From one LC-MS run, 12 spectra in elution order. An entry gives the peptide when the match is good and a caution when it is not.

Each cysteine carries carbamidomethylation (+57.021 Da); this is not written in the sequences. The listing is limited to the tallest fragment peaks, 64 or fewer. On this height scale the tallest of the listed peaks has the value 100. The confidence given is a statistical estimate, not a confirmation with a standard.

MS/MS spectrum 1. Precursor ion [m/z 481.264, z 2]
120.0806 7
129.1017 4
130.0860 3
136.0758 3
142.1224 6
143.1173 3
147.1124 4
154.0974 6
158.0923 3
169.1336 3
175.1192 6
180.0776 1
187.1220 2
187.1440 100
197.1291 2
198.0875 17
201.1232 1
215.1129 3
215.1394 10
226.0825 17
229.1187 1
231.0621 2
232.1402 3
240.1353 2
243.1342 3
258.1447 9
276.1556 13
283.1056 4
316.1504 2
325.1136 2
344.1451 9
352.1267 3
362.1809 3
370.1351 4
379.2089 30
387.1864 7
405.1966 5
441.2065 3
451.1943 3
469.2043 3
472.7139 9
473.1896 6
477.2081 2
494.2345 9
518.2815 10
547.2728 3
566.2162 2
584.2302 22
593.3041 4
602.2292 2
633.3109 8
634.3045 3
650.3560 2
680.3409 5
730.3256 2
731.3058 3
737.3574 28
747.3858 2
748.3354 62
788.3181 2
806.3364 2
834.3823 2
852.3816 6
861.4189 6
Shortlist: unknown
Measured neutral mass: 960.513 Da
Several fragments fit a peptide of similar m/z: TIDDLEEK (2+, m/z 481.74): 147.1124 (y1); 215.1394 (b2); 276.1556 (y2); 405.1966 (y3); 518.2815 (y4); 633.3109 (y5); 748.3354 (y6); 861.4189 (y7)

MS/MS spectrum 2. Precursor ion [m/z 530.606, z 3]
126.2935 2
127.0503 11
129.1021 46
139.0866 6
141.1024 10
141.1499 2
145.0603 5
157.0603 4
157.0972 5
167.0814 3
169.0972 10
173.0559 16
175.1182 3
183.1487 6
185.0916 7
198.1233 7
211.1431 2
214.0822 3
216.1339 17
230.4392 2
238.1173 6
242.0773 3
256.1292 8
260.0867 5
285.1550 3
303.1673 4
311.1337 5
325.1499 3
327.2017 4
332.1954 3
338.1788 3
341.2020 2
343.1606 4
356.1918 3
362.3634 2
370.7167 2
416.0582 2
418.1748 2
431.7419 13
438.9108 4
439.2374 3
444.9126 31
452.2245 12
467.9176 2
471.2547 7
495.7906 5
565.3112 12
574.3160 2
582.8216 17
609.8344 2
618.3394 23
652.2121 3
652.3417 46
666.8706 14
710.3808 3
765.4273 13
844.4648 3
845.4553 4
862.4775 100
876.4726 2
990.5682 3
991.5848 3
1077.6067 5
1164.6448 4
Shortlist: unknown
Measured neutral mass: 1588.796 Da

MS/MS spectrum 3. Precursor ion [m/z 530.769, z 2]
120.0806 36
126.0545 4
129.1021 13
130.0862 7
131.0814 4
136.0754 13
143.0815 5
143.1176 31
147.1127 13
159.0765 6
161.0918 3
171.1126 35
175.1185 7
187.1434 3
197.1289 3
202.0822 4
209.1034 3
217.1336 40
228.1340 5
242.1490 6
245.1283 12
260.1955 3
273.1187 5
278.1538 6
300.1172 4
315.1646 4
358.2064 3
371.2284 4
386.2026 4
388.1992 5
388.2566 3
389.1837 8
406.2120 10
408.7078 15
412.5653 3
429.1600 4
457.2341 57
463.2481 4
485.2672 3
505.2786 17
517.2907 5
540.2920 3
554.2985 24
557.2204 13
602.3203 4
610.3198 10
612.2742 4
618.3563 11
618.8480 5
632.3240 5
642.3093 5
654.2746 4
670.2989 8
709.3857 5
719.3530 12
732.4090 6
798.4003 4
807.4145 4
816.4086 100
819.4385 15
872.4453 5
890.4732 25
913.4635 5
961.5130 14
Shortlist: unidentified
Measured neutral mass: 1059.523 Da
Several fragments fit a peptide of similar m/z: VAASNIVQMK (2+, m/z 530.79): 147.1127 (y1); 171.1126 (b2); 242.1490 (b3); 278.1538 (y2); 406.2120 (y3); 505.2786 (y4); 732.4090 (y6); 819.4385 (y7); 890.4732 (y8); 961.5130 (y9)

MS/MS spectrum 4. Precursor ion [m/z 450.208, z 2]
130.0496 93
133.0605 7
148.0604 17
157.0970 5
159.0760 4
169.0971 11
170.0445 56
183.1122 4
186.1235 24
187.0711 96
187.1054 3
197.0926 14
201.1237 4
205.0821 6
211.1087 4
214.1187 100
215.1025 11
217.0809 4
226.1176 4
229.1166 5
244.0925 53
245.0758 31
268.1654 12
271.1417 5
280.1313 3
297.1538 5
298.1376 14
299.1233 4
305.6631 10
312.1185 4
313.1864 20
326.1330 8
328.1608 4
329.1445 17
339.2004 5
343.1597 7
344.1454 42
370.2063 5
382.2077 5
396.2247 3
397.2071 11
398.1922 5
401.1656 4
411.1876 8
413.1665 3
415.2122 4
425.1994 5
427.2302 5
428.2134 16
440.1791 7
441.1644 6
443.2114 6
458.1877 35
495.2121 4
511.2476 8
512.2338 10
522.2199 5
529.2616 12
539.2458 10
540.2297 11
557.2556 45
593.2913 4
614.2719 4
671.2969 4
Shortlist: not identified
Measured neutral mass: 898.401 Da

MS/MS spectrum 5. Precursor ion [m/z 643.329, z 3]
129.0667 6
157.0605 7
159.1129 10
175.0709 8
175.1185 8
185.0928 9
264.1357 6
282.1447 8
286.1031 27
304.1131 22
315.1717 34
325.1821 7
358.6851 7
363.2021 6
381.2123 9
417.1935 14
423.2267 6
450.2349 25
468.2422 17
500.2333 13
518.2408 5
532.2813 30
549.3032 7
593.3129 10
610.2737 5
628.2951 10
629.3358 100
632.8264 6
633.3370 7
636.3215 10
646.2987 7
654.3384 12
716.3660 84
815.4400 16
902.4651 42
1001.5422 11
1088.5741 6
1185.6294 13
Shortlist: none found
Measured neutral mass: 1926.965 Da

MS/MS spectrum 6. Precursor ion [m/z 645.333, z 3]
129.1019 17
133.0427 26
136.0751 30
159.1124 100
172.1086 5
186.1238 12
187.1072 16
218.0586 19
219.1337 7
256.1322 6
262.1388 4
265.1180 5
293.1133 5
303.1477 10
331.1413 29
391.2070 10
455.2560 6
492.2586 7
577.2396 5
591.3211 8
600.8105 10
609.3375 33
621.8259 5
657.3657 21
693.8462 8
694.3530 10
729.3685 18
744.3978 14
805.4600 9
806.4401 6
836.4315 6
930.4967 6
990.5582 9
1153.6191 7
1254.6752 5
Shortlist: none found
Measured neutral mass: 1932.977 Da

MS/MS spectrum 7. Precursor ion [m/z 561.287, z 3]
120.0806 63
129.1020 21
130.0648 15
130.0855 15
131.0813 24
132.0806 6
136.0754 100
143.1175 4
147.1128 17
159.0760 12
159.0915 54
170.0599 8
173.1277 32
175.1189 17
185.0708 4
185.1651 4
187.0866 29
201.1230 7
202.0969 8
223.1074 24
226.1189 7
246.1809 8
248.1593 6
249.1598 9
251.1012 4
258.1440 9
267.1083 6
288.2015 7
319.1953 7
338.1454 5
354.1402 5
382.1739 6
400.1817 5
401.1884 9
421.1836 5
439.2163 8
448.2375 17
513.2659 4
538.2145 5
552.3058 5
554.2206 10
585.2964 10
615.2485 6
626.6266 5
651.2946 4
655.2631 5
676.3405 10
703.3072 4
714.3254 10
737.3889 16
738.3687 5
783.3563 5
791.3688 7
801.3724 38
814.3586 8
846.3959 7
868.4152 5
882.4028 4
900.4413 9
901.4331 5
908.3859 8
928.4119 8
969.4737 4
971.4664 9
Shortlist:
- TVPQSSLTMGQLYEK	strong, 95%
Modifications: none
Chemical formula: C73H120N18O25S
Share of listed intensity explained: 32%
Bond coverage: 8 of 14
Measured neutral mass: 1680.839 Da
Identified fragments: 129.1020 (y1-H2O); 130.0855 (y1-NH3); 136.0754 (immonium Y); 147.1128 (y1); 173.1277 (a2); 201.1230 (b2); 258.1440 (y2-H2O); 400.1817 (int(PQSS)); 439.2163 (y3); 513.2659 (b5); 552.3058 (y4); 585.2964 (y10++); 737.3889 (y6); 868.4152 (y7); 969.4737 (y8)

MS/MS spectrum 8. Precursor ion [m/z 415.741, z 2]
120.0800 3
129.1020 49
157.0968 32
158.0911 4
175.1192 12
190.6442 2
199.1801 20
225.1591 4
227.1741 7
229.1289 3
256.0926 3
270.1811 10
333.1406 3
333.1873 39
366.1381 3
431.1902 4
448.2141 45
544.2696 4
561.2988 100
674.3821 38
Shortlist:
- GVLLWDK	weak, 60%
Measured neutral mass: 829.467 Da
Identified fragments: 129.1020 (a2); 157.0968 (b2); 199.1801 (int(LL-CO)); 227.1741 (int(LL)); 270.1811 (b3); 431.1902 (y3-NH3); 448.2141 (y3); 544.2696 (y4-NH3); 561.2988 (y4); 674.3821 (y5)

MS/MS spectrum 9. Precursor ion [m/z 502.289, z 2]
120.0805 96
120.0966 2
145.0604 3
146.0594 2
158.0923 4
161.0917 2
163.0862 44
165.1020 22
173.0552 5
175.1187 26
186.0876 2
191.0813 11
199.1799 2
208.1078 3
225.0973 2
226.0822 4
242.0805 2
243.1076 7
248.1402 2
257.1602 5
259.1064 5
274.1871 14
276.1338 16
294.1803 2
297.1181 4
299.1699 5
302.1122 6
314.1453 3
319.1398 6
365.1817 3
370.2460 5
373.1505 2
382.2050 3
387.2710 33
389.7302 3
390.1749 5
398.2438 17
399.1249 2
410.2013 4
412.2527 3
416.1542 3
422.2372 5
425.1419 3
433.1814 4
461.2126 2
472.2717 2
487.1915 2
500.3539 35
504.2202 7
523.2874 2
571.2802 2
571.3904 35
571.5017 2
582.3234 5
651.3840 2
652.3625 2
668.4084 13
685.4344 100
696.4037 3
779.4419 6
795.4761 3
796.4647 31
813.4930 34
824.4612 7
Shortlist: no reliable match
Measured neutral mass: 1002.563 Da

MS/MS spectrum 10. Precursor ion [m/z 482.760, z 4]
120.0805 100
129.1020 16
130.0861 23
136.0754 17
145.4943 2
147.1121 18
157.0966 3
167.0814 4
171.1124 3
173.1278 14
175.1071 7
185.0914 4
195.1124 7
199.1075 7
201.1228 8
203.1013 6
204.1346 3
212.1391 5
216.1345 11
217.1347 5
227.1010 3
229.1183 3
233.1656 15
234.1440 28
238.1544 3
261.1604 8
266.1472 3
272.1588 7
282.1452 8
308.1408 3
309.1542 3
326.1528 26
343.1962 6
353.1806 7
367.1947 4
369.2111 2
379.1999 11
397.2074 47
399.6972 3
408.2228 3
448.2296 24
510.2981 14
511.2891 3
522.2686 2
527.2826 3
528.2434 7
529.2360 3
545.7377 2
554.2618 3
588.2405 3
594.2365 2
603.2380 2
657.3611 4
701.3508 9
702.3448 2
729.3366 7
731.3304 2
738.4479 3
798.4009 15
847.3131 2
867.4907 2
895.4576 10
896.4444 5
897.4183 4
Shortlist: none found
Measured neutral mass: 1927.011 Da

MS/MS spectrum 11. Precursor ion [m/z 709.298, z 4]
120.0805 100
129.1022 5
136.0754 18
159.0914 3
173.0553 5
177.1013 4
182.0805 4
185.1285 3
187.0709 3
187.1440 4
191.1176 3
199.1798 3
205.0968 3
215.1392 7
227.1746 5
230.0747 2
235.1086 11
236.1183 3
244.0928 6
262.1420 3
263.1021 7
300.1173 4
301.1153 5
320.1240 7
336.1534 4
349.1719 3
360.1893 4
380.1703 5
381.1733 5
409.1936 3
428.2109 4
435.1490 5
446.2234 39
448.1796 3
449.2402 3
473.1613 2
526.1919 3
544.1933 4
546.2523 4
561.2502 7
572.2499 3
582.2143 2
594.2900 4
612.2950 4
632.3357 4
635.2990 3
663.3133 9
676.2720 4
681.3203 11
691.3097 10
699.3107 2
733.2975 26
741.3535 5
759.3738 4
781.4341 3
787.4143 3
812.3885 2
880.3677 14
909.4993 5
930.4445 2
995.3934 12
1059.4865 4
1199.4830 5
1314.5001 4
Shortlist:
- LTYAYFAGGDAGDAFDGFDFGDDPSDK	very strong, 99%
Modifications: none
Chemical formula: C128H168N28O46
Share of listed intensity explained: 76%
Bond coverage: 15 of 26
Measured neutral mass: 2833.163 Da
Identified fragments: 120.0805 (immonium F); 129.1022 (y1-H2O); 136.0754 (immonium Y); 173.0553 (int(GD)); 177.1013 (int(GF-CO)); 187.0709 (int(DA)); 187.1440 (a2); 205.0968 (int(GF)); 215.1392 (b2); 230.0747 (int(GGD)); 235.1086 (int(YA)); 244.0928 (int(GDA)); 262.1420 (y2); 263.1021 (int(FD)); 300.1173 (int(DPS)); 301.1153 (int(AGGD)); 320.1240 (int(FDG)); 336.1534 (int(TYA)); 349.1719 (y3); 360.1893 (b3-H2O); 428.2109 (y4-H2O); 435.1490 (int(DGFD)); 446.2234 (y4); 449.2402 (b4); 561.2502 (y5); 594.2900 (b5-H2O); 612.2950 (b5); 676.2720 (y6); 733.2975 (y7); 741.3535 (b6-H2O); 759.3738 (b6); 812.3885 (b7-H2O); 880.3677 (y8); 995.3934 (y9); 1059.4865 (b10); 1199.4830 (y11); 1314.5001 (y12)

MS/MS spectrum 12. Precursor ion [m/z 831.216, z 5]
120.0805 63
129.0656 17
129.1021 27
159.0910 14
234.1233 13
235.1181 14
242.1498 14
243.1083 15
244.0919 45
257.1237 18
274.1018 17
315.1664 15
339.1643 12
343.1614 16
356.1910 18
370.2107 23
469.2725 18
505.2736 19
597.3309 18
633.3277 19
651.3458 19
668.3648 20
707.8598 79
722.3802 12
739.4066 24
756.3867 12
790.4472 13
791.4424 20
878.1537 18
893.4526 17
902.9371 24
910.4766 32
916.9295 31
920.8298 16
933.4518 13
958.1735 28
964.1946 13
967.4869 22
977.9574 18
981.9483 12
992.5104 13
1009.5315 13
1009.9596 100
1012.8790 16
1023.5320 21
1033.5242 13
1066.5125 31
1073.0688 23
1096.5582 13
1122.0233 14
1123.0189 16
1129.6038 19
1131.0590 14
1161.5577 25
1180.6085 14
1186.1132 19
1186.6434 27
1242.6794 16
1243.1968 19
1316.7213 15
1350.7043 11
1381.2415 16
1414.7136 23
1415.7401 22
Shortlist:
- QNLLQAAGNVGQASGELLQQIGESDTDPHFQDALM(ox)QLAK	strong, 90%
Modifications: oxidation on M35
Chemical formula: C176H283N51O63S
Share of listed intensity explained: 59%
Bond coverage: 15 of 38
Measured neutral mass: 4151.044 Da
Identified fragments: 120.0805 (immonium F); 129.0656 (int(AG)); 129.1021 (y1-H2O); 235.1181 (int(PH)); 242.1498 (int(LQ)); 243.1083 (b2); 244.0919 (int(QD)); 257.1237 (int(QQ)); 274.1018 (int(SGE)); 339.1643 (b3-NH3); 356.1910 (b3); 370.2107 (int(LQQ)); 469.2725 (b4); 597.3309 (b5); 651.3458 (b6-NH3); 668.3648 (b6); 707.8598 (y12++); 722.3802 (b7-NH3); 739.4066 (b7); 790.4472 (y7); 893.4526 (b9-NH3); 910.4766 (b9); 916.9295 (y16++); 977.9574 (y18-CH4SO++); 992.5104 (b10-NH3); 1009.5315 (b10); 1009.9596 (y18++); 1033.5242 (y9); 1066.5125 (y19++); 1122.0233 (y20-NH3++); 1180.6085 (y10); 1350.7043 (y12-CH4SO); 1414.7136 (y12)

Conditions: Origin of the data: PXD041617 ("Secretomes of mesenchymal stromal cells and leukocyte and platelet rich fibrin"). Sampled organism(s): Homo sapiens. The study compares the secreted proteome of human bone marrow mesenchymal stromal cells with that of leukocyte- and platelet-rich fibrin, an established growth-factor therapy, in the context of wound healing and regeneration. Conditioned media from three donors per group were analysed by label-free quantitative proteomics, with an additional pooled sample per group. Conditioned media (48 h supplement-free culture or L-PRF), 3 kDa ultrafiltration, BCA assay, 10 µg protein trypsin digested; 0.5 µg peptides on Ultimate 3000 nano-LC with Orbitrap Exploris 480, label-free quantitation. Conditions of this sample: material: L-PRF conditioned medium; extract: conditioned medium, 3 kDa ultrafiltration. Digestion was done with trypsin. Tandem mass spectra were obtained by HCD.